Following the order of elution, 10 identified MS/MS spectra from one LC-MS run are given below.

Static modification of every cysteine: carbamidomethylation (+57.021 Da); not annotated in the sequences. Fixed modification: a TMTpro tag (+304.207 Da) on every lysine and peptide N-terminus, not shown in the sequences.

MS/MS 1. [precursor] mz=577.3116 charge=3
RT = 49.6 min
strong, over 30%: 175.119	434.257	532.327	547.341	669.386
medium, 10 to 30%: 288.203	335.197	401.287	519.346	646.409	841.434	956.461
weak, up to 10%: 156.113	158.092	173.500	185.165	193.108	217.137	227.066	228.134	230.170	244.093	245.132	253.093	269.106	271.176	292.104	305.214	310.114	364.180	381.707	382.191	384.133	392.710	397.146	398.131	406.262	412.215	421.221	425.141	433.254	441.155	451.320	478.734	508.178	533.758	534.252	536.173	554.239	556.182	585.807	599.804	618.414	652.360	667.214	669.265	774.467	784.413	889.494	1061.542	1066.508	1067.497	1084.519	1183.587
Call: EIVQDGDHMIIR (99%)
Explained intensity: 90% | Protein: Retinol-binding protein 1 (Rbp1, P02696) | Protein's organism: Rattus norvegicus
Fragment ions: 434.257 = b1, 547.341 = b2, 669.386 = y5, 532.327 = y4, 175.119 = y1, 646.409 = b3, 401.287 = y3, 335.197 = y5++, 841.434 = y7, 519.346 = a2, 956.461 = y8, 288.203 = y2, 1084.519 = y9, 406.262 = a1, 271.176 = y2-NH3, 269.106 = internal-HM, 1067.497 = y9-NH3, 305.214 = tag ion, 421.221 = y7++, 1061.542 = b7, 310.114 = internal-GDH, 1183.587 = y10, 599.804 = b8++, 158.092 = y1-NH3, 618.414 = a3, 244.093 = internal-QD, 534.252 = y9-NH3++, 425.141 = internal-DGDH, 784.413 = y6, 889.494 = b5, 253.093 = internal-DH, 382.191 = internal-HMI, 441.155 = internal-GDHM, 245.132 = internal-MI, 1066.508 = y9-H2O, 774.467 = b4, 412.215 = y7-H2O++, 217.137 = internal-MI-CO, 652.360 = y5-NH3, 392.710 = y6++, 478.734 = y8++, 384.133 = internal-DHM, 228.134 = internal-VQ, 533.758 = y9-H2O++

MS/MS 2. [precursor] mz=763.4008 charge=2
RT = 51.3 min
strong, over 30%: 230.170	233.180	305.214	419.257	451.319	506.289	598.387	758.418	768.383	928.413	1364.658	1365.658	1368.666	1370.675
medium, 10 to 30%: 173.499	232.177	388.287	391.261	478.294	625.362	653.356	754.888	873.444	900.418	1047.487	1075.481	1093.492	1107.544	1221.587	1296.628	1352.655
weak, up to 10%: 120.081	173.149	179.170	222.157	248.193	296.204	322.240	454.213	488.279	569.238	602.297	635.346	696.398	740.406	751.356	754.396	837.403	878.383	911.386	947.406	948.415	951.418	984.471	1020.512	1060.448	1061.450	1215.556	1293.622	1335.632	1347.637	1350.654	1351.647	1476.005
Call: NSFDCFK (99%)
Explained intensity: 56%
Fragment ions: 768.383 = b4, 758.418 = y3, 419.257 = b1, 451.319 = y1, 305.214 = tag ion, 598.387 = y2, 506.289 = b2, 928.413 = b5, 653.356 = b3, 873.444 = y4, 1107.544 = y6, 1047.487 = a6, 625.362 = a3, 1075.481 = b6, 478.294 = a2, 900.418 = a5, 391.261 = a1, 754.888 = parent-NH3++, 1020.512 = y5, 911.386 = b5-NH3, 488.279 = b2-H2O, 754.396 = parent-H2O++, 120.081 = imm(F), 751.356 = b4-NH3, 740.406 = y3-H2O, 635.346 = b3-H2O

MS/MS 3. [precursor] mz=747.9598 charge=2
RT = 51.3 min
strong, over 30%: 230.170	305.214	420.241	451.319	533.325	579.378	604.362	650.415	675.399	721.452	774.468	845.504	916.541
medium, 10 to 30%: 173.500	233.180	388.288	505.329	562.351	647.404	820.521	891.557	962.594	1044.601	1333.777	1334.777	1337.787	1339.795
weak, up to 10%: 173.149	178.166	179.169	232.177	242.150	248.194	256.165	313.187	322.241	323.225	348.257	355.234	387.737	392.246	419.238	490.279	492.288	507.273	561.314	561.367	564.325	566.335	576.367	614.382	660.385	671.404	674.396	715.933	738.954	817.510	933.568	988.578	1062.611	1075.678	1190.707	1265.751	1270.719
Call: DLAAVAAQK (99%)
Explained intensity: 75% | Protein: G protein-regulated inducer of neurite outgrowth 1 (Gprin1, A0A8I6AJM0) | Protein's organism: Rattus norvegicus
Fragment ions: 420.241 = b1, 675.399 = b4, 604.362 = b3, 774.468 = b5, 845.504 = b6, 451.319 = y1, 721.452 = y4, 650.415 = y3, 533.325 = b2, 579.378 = y2, 916.541 = b7, 305.214 = tag ion, 820.521 = y5, 891.557 = y6, 505.329 = a2, 1044.601 = b8, 962.594 = y7, 647.404 = a4, 562.351 = y2-NH3, 576.367 = a3, 1075.678 = y8, 561.367 = y2-H2O, 738.954 = parent-H2O++, 392.246 = a1, 256.165 = internal-LAA, 313.187 = internal-AAVA, 817.510 = a6, 355.234 = internal-LAAV, 242.150 = internal-AAV

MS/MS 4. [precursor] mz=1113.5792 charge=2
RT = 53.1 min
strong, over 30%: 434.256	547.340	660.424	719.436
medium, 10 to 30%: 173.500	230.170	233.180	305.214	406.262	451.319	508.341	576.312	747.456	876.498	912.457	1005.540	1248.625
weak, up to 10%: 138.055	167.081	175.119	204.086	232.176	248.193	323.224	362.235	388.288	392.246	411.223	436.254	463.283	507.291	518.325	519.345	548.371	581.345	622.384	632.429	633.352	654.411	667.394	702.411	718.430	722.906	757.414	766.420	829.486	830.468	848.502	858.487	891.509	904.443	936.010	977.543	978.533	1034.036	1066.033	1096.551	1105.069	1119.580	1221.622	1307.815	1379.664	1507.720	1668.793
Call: EILSEENEMQPNGK (99%)
Explained intensity: 66% | Protein: Long-chain-fatty-acid--CoA ligase 4 (Acsl4, O35547) | Protein's organism: Rattus norvegicus
Fragment ions: 719.436 = y4, 434.256 = b1, 660.424 = b3, 547.340 = b2, 305.214 = tag ion, 451.319 = y1, 508.341 = y2, 1248.625 = b8, 406.262 = a1, 876.498 = b5, 747.456 = b4, 1005.540 = b6, 1379.664 = b9, 830.468 = y5-NH3, 1507.720 = b10, 702.411 = y4-NH3, 519.345 = a2, 1119.580 = b7, 632.429 = a3, 622.384 = y3, 978.533 = y6, 1221.622 = y8, 1105.069 = parent-NH3++, 977.543 = a6, 848.502 = a5, 858.487 = b5-H2O

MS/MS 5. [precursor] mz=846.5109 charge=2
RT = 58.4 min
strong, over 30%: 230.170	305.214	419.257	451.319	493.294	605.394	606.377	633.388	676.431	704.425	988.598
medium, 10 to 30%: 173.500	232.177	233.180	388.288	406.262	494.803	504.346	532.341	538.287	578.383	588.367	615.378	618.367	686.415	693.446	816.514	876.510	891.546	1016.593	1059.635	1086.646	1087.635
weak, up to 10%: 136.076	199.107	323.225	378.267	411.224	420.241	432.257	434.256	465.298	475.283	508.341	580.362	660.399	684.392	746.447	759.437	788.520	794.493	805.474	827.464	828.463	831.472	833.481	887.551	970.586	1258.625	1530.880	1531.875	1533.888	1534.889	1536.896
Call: NLTAPPTLEK (99%)
Explained intensity: 54% | Protein: RCG43087, isoform CRA_a (Plekha2, A6IW22) | Protein's organism: Rattus norvegicus
Fragment ions: 988.598 = y6, 605.394 = a3, 451.319 = y1, 704.425 = b4, 633.388 = b3, 419.257 = b1, 676.431 = a4, 305.214 = tag ion, 532.341 = b2, 891.546 = y5, 686.415 = b4-H2O, 615.378 = b3-H2O, 538.287 = internal-PPTLE, 1059.635 = y7, 504.346 = a2, 494.803 = y6++, 693.446 = y3, 580.362 = y2, 970.586 = y6-H2O, 794.493 = y4, 199.107 = internal-PT

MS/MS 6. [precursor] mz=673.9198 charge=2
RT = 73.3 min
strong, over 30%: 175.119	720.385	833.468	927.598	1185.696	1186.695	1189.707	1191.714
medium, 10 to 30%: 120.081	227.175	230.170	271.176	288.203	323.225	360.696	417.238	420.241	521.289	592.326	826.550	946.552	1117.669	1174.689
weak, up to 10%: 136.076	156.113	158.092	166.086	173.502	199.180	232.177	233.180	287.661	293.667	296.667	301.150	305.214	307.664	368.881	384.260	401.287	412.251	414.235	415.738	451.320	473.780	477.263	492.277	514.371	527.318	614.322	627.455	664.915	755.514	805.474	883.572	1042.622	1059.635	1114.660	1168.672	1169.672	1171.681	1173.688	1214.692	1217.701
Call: DTAQILLLR (99%)
Explained intensity: 48%
Fragment ions: 927.598 = y8, 175.119 = y1, 720.385 = b4, 833.468 = b5, 420.241 = b1, 946.552 = b6, 592.326 = b3, 271.176 = y2-NH3, 227.175 = internal-IL, 288.203 = y2, 826.550 = y7, 521.289 = b2, 305.214 = tag ion, 1059.635 = b7, 199.180 = internal-IL-CO, 514.371 = y4, 158.092 = y1-NH3, 301.150 = internal-TAQ, 401.287 = y3, 414.235 = internal-TAQI, 627.455 = y5, 384.260 = y3-NH3, 664.915 = parent-H2O++, 755.514 = y6, 805.474 = a5

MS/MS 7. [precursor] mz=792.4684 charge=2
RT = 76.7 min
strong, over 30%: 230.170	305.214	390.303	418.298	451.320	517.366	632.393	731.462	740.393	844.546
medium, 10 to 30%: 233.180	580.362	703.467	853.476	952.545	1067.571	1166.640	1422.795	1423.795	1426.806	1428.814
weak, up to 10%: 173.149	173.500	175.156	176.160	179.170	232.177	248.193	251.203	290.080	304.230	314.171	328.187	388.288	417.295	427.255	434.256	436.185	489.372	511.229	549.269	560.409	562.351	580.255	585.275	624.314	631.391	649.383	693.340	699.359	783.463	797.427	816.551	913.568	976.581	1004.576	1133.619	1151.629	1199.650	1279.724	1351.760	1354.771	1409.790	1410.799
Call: LVDVICEK (99%)
Explained intensity: 73% | Protein: Ras-related protein Rab-3A (Rab3a, P63012) | Protein's organism: Rattus norvegicus
Fragment ions: 632.393 = b3, 418.298 = b1, 731.462 = b4, 740.393 = y3, 451.320 = y1, 305.214 = tag ion, 390.303 = a1, 844.546 = b5, 517.366 = b2, 853.476 = y4, 952.545 = y5, 580.362 = y2, 1166.640 = y7, 1067.571 = y6, 703.467 = a4, 1133.619 = b7, 1004.576 = b6, 816.551 = a5, 489.372 = a2, 314.171 = internal-VDV, 976.581 = a6, 562.351 = y2-H2O, 783.463 = parent-H2O++, 290.080 = internal-CE, 427.255 = internal-VDVI, 328.187 = internal-DVI

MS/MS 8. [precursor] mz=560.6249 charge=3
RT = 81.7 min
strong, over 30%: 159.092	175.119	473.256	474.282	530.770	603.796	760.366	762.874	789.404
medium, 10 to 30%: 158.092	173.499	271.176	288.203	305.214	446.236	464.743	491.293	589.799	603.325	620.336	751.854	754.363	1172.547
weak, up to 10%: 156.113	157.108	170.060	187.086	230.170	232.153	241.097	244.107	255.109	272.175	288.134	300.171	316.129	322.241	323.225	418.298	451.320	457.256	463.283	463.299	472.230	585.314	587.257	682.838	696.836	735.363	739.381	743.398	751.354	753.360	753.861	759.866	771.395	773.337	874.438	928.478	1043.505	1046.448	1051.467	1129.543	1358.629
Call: WEDRWEWLR (99%)
Explained intensity: 68% | Protein: Spectrin beta chain (Sptbn1, A6JQC5) | Protein's organism: Rattus norvegicus
Fragment ions: 175.119 = y1, 159.092 = imm(W), 473.256 = y6++, 474.282 = y3, 530.770 = y7++, 603.796 = b6++, 789.404 = y5, 158.092 = y1-NH3, 603.325 = y4, 1172.547 = y8-NH3, 491.293 = b1, 288.203 = y2, 620.336 = b2, 464.743 = y6-NH3++, 305.214 = tag ion, 271.176 = y2-NH3, 446.236 = b4++, 696.836 = b7++, 735.363 = b3, 1043.505 = y7-NH3, 316.129 = internal-WE, 457.256 = y3-NH3, 928.478 = y6-NH3, 272.175 = internal-WL-CO, 874.438 = b4-NH3, 585.314 = y4-H2O, 157.108 = y1-H2O, 463.299 = a1, 288.134 = internal-WE-CO, 300.171 = internal-WL, 472.230 = internal-RWE, 771.395 = y5-H2O, 587.257 = internal-EDRW

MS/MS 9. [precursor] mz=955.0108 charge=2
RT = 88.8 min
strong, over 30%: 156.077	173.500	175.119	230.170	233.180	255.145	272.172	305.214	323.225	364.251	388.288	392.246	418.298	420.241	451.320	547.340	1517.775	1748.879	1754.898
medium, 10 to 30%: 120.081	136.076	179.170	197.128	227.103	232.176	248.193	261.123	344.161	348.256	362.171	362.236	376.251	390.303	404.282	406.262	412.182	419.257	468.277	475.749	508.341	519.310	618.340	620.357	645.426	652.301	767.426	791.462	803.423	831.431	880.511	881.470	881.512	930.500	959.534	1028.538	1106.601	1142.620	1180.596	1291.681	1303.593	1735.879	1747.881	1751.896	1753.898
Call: SPEGQFTQLMTLPR (90%)
Explained intensity: 29% | Protein: Phosphatidate cytidylyltransferase, mitochondrial (Tamm41, D3ZKT0) | Protein's organism: Rattus norvegicus
Fragment ions: 392.246 = b1, 305.214 = tag ion, 175.119 = y1, 1517.775 = y13, 364.251 = a1, 255.145 = y2-NH3, 272.172 = y2, 1291.681 = y11, 120.081 = imm(F), 803.423 = b5, 412.182 = internal-PEGQ, 1106.601 = y9, 618.340 = b3, 959.534 = y8

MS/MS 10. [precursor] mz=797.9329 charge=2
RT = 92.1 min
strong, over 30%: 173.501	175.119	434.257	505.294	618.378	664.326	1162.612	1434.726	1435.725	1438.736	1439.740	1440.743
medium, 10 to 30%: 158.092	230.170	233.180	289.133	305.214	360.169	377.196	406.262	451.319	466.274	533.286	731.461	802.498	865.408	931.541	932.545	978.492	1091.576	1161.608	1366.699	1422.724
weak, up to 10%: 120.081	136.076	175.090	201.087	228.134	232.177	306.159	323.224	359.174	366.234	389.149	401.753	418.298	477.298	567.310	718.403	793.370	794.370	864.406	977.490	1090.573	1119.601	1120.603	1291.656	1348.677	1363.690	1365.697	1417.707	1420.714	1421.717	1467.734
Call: EALLAEMGVAMR (99%)
Explained intensity: 36% | Protein: Kinesin-like protein KIF1A (Kif1a, F1M4A4) | Protein's organism: Rattus norvegicus
Fragment ions: 175.119 = y1, 434.257 = b1, 664.326 = y6, 505.294 = b2, 618.378 = b3, 731.461 = b4, 305.214 = tag ion, 802.498 = b5, 406.262 = a1, 931.541 = b6, 360.169 = y3-NH3, 158.092 = y1-NH3, 1161.608 = y11, 289.133 = y2-NH3, 533.286 = y5, 377.196 = y3, 864.406 = y8, 977.490 = y9, 1119.601 = b8, 306.159 = y2, 228.134 = internal-GVA, 1090.573 = y10, 477.298 = a2, 793.370 = y7, 359.174 = internal-MGVA, 389.149 = internal-AEMG

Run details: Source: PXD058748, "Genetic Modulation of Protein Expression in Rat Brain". Sampled organism(s): Rattus norvegicus. Sample conditions: material: whole brain. Peptides were produced with trypsin as the protease. The instrument in this experiment was Orbitrap Fusion; ions were fragmented by HCD.